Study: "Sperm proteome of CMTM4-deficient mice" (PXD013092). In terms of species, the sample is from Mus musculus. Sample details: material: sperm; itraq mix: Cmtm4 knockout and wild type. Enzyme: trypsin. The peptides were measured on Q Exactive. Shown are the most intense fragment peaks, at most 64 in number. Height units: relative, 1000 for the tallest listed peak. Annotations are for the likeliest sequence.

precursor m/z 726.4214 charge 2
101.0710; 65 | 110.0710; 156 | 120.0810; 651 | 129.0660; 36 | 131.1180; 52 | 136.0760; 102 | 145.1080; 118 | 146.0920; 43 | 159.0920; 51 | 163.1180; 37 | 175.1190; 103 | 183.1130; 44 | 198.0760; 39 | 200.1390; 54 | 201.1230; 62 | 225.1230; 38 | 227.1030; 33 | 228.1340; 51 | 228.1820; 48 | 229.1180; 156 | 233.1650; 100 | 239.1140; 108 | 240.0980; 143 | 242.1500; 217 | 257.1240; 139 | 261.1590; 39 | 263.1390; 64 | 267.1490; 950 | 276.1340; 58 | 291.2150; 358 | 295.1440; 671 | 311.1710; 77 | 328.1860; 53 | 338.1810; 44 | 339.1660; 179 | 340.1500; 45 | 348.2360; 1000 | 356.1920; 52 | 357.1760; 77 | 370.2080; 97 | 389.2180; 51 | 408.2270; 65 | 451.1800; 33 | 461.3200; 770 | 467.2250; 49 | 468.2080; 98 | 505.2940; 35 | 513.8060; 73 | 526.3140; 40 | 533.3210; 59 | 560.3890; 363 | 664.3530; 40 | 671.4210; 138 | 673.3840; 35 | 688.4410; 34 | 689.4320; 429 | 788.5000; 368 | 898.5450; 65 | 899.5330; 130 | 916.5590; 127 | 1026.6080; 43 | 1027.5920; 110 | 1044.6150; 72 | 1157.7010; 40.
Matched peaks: 291.2150 [y1], 348.2360 [y2], 461.3200 [y3], 560.3890 [y4], 689.4320 [y5], 788.5000 [y6], 916.5590 [y7], 1044.6150 [y8], 1157.7010 [y9], 295.1440 [b2], 408.2270 [b3], 671.4210 [y5-H2O], 898.5450 [y7-H2O], 899.5330 [y7-NH3], 1026.6080 [y8-H2O], 1027.5920 [y8-NH3], 513.8060 [y8-H2O++], 267.1490 [a2], 200.1390 [int(QV-CO)], 201.1230 [int(VE-CO)], 228.1340 [int(QV)], 229.1180 [int(VE)], 233.1650 [int(FI-CO)], 242.1500 [int(IQ)], 257.1240 [int(QQ)], 261.1590 [int(FI)], 328.1860 [int(VEV)], 339.1660 [int(QVE-H2O)], 356.1920 [int(QQV)], 357.1760 [int(QVE)], 370.2080 [int(IQQ)], 389.2180 [int(FIQ)], 101.0710 [Imm-Q], 120.0810 [Imm-F], 145.1080 [whole tag]
Leading candidate: FFIQQVEVLGK(+144.10) (0.99)
Elemental formula: C67[13C]3H110N15[15N]O17
Theoretical neutral mass: 1450.8306 Da
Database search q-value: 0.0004
Protein match: Zona pellucida-binding protein 1 (Zpbp, Q62522)
Position in protein: 268-278
Measured neutral mass: 1450.828 Da